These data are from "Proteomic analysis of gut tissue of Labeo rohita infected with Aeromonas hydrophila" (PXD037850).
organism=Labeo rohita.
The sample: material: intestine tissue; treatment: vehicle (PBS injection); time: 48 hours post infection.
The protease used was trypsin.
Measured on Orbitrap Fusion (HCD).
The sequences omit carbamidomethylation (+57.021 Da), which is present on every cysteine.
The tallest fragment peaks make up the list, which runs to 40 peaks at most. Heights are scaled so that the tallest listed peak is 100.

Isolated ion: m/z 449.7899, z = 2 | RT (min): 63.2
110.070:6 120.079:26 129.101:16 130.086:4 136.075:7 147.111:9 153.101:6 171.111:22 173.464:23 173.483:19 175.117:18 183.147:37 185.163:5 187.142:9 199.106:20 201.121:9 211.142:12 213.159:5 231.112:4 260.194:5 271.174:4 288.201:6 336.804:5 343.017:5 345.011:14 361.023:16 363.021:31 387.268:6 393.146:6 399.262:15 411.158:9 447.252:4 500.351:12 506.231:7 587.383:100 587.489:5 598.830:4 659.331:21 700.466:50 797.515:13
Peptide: TPISLVLR [0.99]
Mods: none
Formula: C41H75N11O11
Monoisotopic mass: 897.5648 Da
Precursor error: +0.6 ppm
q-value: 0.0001
Protein match: non-specific serine/threonine protein kinase (H4Q32_004041, A0ABQ8MXF5)
Position in protein: 411-418
Residues the ladder does not order: none
Fragment assignments: 175.12 (y1) | 288.20 (y2) | 387.27 (y3) | 500.35 (y4) | 587.38 (y5) | 700.47 (y6) | 797.52 (y7) | 399.26 (y7^2) | 199.11 (b2) | 271.17 (y2-NH3) | 171.11 (a2) | 183.15 (internal PI-CO) | 185.16 (internal LV-CO) | 201.12 (internal IS) | 211.14 (internal PI) | 213.16 (internal LV)